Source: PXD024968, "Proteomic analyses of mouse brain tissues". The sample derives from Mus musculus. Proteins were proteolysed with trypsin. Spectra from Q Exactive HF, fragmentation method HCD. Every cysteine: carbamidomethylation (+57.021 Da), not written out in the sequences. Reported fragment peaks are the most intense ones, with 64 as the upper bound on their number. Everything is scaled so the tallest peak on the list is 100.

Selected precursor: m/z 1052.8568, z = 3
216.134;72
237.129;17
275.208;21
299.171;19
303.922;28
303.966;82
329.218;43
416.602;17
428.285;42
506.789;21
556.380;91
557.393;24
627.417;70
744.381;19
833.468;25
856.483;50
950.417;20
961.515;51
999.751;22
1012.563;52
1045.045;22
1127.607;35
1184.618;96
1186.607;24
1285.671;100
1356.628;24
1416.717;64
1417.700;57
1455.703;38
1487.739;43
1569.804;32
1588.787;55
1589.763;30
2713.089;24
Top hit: SKIVEYLQSYDEITAMTGDGVNDAPALKK
Match confidence: strong, 90%
Modified residues: none
Chemical formula: C138H222N34O48S
Matched intensity: 67%
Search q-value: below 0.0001
From protein: Sarcoplasmic/endoplasmic reticulum calcium ATPase 1 (Atp2a1, Q8R429)
Protein positions: 685-713
Taxon: Mus musculus
Measured neutral mass: 3155.549 Da
Order taken from the database: S1-K2, E5-L7, Q8-E12, G20-V21, N22-D23, P25-L27
Labelled peaks: {"y13": 1285.671, "y12": 1184.618, "y5": 556.380, "b2": 216.134, "y6": 627.417, "y14": 1416.717, "y16": 1588.787, "y10": 1012.563, "y8": 856.483, "b3": 329.218, "y15": 1487.739, "b4": 428.285, "b12": 1455.703, "y11": 1127.607, "b7": 833.468, "y25-17^2+": 1356.628, "y2": 275.208, "y10^2+": 506.789, "y15^2+": 744.381}